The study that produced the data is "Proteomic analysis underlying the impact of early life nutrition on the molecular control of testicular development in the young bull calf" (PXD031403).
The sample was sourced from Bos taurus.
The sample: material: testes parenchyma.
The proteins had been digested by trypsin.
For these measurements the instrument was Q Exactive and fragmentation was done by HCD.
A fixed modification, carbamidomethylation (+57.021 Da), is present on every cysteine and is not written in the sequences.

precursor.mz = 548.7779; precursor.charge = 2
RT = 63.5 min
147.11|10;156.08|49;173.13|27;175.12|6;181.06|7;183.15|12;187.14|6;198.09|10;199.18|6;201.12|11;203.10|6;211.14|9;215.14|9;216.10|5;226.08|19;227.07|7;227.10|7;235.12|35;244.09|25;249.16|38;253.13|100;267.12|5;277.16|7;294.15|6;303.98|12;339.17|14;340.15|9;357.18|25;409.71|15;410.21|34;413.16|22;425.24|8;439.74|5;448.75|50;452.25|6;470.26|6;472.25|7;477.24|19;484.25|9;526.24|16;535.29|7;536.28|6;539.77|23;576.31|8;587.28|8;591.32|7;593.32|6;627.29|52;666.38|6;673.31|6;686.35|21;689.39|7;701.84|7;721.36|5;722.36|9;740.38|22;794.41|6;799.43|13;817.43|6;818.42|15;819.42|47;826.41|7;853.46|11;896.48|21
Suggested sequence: QDLLTLCPH
How sure: very strong, 99%
Other possibilities: nothing close
PTMs: only the fixed ones
Precursor mass error: +2.7 ppm
Share of listed intensity explained: 48%
From protein: Insulin-like 3 (INSL3, O77801)
Position in protein: 124-132
Protein's organism: Bos taurus
Precursor neutral mass: 1095.541 Da
Matched peaks: 156.08 y1, 253.13 y2, 413.16 y3, 526.24 y4, 627.29 y5, 740.38 y6, 853.46 y7, 244.09 b2, 357.18 b3, 470.26 b4, 235.12 y2-18, 722.36 y6-18, 226.08 b2-18, 227.07 b2-17, 339.17 b3-18, 340.15 b3-17, 452.25 b4-18, 666.38 b6-18, 826.41 b7-18, 216.10 a2, 539.77 precursor-18^2+, 187.14 internal LT-28, 215.14 internal LT